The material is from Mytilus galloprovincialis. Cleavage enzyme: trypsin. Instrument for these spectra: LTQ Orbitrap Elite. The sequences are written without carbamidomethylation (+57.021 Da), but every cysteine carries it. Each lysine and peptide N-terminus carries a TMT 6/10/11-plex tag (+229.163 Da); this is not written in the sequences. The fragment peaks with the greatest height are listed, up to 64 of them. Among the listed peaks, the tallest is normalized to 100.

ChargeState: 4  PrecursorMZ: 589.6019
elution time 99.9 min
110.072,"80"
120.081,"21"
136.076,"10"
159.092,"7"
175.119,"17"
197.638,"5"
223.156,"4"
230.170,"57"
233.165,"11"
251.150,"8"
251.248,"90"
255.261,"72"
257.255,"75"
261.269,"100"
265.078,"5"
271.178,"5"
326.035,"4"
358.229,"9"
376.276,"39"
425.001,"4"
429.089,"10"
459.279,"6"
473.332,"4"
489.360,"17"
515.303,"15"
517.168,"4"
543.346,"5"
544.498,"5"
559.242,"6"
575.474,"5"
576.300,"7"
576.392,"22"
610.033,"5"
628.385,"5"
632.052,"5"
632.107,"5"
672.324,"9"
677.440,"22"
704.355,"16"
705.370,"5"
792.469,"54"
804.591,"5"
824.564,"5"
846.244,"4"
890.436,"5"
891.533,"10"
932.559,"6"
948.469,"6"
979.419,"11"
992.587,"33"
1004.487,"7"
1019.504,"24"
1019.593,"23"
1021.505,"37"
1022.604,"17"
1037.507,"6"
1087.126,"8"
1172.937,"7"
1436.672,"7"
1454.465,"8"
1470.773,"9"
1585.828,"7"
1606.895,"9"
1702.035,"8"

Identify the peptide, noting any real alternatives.
ESKNPVHLTVDTSLK (high, 99%)

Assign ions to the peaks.
376.276 y_1+ +K, 489.360 y_2+ +L, 576.392 y_3+ +S, 677.440 y_4+ +T, 792.469 y_5+ +D, 891.533 y_6+ +V, 992.587 y_7+ +T, 459.279 b_4++, 110.072 imm. H, 230.170 cleaved tag

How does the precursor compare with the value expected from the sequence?
Expected m/z 589.6017; deviation +0.3 ppm.

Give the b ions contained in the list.
b4.

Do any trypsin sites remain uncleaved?
1 in total, after K3.

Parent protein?
Deubiquitinating enzyme eIF3f (MGAL_10B045916, A0A8B6BFM6), residues 108 to 122.